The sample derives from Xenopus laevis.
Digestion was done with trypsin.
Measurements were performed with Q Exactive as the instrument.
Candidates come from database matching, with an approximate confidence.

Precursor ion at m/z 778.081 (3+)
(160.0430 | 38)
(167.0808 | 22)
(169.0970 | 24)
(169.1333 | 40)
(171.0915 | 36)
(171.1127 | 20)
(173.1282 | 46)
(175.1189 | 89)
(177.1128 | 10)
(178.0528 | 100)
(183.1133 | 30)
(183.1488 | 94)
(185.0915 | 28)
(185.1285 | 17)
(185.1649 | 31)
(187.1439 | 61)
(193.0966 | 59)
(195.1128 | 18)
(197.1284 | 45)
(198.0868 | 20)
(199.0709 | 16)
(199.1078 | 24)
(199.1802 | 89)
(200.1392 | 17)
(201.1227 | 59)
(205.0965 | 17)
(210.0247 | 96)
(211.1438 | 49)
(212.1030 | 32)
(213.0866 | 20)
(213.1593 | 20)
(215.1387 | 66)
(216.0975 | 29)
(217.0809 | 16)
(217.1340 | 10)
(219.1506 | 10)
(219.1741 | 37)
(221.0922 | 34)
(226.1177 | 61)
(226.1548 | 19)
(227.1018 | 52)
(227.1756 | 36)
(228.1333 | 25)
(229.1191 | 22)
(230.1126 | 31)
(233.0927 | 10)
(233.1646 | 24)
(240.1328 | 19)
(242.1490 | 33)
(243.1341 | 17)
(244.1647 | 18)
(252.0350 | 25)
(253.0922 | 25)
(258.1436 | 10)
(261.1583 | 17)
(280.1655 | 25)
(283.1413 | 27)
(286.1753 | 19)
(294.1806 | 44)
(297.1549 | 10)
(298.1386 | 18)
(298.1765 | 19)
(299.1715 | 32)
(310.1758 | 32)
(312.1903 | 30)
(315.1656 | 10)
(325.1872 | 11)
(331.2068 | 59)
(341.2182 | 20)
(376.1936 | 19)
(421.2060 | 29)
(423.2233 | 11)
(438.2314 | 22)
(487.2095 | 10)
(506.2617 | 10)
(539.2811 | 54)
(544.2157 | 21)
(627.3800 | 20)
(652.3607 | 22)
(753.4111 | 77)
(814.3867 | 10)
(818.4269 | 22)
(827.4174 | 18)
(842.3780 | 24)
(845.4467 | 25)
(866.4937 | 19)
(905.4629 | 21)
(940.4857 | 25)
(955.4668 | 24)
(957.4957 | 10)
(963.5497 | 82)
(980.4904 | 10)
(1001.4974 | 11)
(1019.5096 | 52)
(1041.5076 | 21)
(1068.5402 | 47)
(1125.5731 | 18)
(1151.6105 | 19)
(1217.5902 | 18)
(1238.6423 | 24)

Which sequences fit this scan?
ILNAIHDYQIGMPLTITQYK
ID confidence: 0.99

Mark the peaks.
m/z 310.1758: y2
m/z 438.2314: y3
m/z 539.2811: y4
m/z 652.3607: y5
m/z 753.4111: y6
m/z 866.4937: y7
m/z 963.5497: y8
m/z 1151.6105: y10
m/z 227.1756: b2
m/z 341.2182: b3
m/z 940.4857: b8
m/z 1068.5402: b9
m/z 1238.6423: b11
m/z 421.2060: y3-NH3
m/z 827.4174: y14-NH3^2
m/z 199.1802: a2
m/z 294.1806: int PLT-H2O
m/z 299.1715: int LNA
m/z 312.1903: int PLT
m/z 506.2617: int ITQY
m/z 544.2157: int HDYQ

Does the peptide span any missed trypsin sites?
There are none.

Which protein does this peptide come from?
Vacuolar protein sorting-associated protein 16 homolog (vps16.S, A0A1L8HBP7), residues 424 to 443; the same sequence is also encoded elsewhere (other genes: 1).

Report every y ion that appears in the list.
y2, y3, y4, y5, y6, y7, y8 and y10.

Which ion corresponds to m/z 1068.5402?
m/z 1068.5402: b9, the first 9 residues (ILNAIHDYQ), charge 1+.